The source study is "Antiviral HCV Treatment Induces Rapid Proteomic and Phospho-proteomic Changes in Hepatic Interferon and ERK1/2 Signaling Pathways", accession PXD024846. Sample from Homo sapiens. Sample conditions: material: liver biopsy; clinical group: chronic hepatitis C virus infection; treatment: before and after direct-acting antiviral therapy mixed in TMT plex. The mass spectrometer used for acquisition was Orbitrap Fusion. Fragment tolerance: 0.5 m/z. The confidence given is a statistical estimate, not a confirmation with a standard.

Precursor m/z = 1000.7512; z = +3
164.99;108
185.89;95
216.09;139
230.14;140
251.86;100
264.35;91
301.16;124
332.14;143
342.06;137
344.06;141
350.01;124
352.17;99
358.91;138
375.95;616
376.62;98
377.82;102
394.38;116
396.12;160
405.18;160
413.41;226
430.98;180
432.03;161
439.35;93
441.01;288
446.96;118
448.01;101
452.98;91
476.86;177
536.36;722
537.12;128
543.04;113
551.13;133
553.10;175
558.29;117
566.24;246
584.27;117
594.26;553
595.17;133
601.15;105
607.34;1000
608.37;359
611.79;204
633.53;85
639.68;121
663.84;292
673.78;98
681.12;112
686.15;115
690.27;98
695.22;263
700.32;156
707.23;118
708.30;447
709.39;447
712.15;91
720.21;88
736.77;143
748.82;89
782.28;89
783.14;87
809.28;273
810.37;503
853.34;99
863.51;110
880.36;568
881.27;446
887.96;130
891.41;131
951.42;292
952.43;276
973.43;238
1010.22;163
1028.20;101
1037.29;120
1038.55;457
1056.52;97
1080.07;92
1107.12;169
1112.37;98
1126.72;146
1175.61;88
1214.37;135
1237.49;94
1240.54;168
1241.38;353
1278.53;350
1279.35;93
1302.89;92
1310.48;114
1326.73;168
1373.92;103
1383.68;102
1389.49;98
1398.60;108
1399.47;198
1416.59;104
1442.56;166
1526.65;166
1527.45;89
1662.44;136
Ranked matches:
1. (tmt)-GGSYSQAASSDSAQGS(ph)DM(ox)S(ph)LTAC(cam)K(tmt) [possible]
2. (tmt)-GGSYSQAASS(ph)DS(ph)AQGSDM(ox)SLTAC(cam)K(tmt) [unlikely]
3. (tmt)-GGSYSQAAS(ph)SDS(ph)AQGSDM(ox)SLTAC(cam)K(tmt) [unlikely]
4. (tmt)-GGSYSQAASS(ph)DSAQGS(ph)DM(ox)SLTAC(cam)K(tmt) [unlikely]
Fragment matches (first sequence):
* 344.06 = b(2)
* 375.95 = y(1)
* 536.36 = y(2)
* 594.26 = b(4)
* 595.17 = b(4)+i
* 607.34 = y(3)
* 608.37 = y(3)+i
* 681.12 = b(5)
* 708.30 = y(4)
* 709.39 = y(9)(2+)
* 809.28 = b(6)
* 880.36 = b(7)
* 951.42 = b(8)
* 1038.55 = b(9)
* 1240.54 = b(11)
* 1398.60 = b(13)
* 1399.47 = y(9)-18
* 1526.65 = b(14)
* 1527.45 = b(14)+i